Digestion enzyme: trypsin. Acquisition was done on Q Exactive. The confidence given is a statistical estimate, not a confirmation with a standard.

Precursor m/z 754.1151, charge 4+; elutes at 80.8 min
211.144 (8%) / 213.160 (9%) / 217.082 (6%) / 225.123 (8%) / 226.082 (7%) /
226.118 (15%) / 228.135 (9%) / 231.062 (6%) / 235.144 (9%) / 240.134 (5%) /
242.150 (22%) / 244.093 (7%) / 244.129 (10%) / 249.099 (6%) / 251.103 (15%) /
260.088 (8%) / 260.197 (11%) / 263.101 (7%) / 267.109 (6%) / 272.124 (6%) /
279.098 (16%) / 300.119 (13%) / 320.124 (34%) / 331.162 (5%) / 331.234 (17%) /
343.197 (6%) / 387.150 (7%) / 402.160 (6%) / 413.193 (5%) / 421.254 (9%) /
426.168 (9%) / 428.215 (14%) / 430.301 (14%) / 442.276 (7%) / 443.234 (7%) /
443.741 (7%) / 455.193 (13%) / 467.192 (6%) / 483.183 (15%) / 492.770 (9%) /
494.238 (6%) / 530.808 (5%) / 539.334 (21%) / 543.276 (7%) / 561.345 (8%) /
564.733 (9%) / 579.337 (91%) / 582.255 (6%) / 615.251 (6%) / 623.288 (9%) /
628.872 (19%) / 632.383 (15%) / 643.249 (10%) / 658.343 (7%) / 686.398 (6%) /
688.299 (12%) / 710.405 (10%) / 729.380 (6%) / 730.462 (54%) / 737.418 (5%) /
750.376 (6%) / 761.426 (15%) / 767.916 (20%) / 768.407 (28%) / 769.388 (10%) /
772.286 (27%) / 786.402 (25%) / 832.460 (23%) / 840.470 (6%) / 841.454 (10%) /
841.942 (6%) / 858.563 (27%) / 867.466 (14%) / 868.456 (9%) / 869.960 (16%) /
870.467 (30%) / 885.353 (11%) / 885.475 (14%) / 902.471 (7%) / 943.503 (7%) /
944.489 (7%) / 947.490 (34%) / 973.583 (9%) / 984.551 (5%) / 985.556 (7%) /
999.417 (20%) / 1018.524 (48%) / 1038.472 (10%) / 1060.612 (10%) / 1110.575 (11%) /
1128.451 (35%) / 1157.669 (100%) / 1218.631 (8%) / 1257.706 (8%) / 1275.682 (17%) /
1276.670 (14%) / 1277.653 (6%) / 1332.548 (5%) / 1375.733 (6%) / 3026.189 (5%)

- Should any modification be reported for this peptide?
  No.

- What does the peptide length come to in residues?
  Number of residues: 25.

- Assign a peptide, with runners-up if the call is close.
  DDFQHELNEFGFDYVPSDKPLVFVR (prob. 0.99)

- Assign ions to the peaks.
  421.25 y3 +FVR | 730.46 y6 +PLV | 858.56 y7 +K | 973.58 y8 +D | 1060.61 y9 +S | 530.81 y9^2 | 1157.67 y10 +P | 579.34 y10^2 | 628.87 y11^2 +V | 710.41 y12^2 +Y | 767.92 y13^2 +D | 841.45 y14^2 +F | 869.96 y15^2 +G | 943.50 y16^2 +F | 231.06 b2 +DD | 643.25 b5 +FQH | 772.29 b6 +E | 999.42 b8 +LN | 1128.45 b9 +E | 564.73 b9^2 | 1332.55 b11 +FG | 615.25 a5 | 300.12 internal PSD | 320.12 internal GFD | 331.16 internal SDK | 413.19 internal FQH | 426.17 internal FDY | 428.22 internal PSDK | 467.19 internal FGFD | 494.24 internal HELN | 870.47 y15^2+i
Apparently also in the isolation window: LQTSEVAGVVGSLADAEAMVALK/3 at m/z 753.74, with 242.15 b2 | 260.20 y2 | 331.23 y3 | 343.20 b3 | 430.30 y4 | 561.35 y5 | 632.38 y6 | 658.34 b6 | 729.38 b7 | 761.43 y7 | 786.40 b8 | 832.46 y8 | 947.49 y9 | 1018.52 y10 | 1218.63 y12